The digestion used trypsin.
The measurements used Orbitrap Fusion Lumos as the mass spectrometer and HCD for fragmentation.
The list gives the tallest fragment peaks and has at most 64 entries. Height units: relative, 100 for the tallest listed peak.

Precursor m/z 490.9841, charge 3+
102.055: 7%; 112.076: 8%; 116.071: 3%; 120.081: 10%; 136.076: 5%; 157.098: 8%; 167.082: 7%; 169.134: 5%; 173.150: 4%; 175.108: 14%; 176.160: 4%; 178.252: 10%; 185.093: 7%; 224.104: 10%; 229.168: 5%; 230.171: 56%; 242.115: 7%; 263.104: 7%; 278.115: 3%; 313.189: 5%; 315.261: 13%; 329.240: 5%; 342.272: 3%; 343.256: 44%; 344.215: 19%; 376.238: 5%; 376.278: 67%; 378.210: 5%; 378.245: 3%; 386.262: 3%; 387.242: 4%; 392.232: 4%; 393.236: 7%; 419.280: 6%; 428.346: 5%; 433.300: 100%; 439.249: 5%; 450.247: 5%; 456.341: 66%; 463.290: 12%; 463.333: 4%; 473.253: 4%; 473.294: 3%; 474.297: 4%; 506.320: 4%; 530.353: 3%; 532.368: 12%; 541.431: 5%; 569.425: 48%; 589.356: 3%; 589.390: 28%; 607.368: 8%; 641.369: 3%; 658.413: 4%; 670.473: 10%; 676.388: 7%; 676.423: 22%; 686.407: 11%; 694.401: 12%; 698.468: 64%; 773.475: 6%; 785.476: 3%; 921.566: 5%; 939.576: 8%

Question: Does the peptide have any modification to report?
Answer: The answer is yes: a TMT 6/10/11-plex tag on the N-terminus and a TMT 6/10/11-plex tag on K10.

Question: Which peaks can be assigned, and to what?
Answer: immonium E at 102.055, internal GV at 157.098, internal PS-H2O at 167.082, internal PS at 185.093, internal PSG-H2O at 224.104, intact tag at 230.171, internal PSG at 242.115, a1 at 315.261, b1 at 343.256, y1 at 376.278, y6++ at 387.242, a2 at 428.346, y2 at 433.300, b2 at 456.341, y3 at 532.368, a3 at 541.431, b3 at 569.425, y4 at 589.390, y5-H2O at 658.413, a4 at 670.473, y5 at 676.423, b4 at 698.468, y6 at 773.475, b7-H2O at 921.566, b7 at 939.576

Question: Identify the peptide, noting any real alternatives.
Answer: (+229.16)-IIIEPSGVGK(+229.16) (99%)

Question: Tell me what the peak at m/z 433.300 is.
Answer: Peak at m/z 433.300, assigned y2: the last 2 residues (GK), charge 1+.

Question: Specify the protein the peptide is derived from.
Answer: Cobalamin synthesis protein P47K (Dhaf_0046, B8FY10), residues 89 to 98.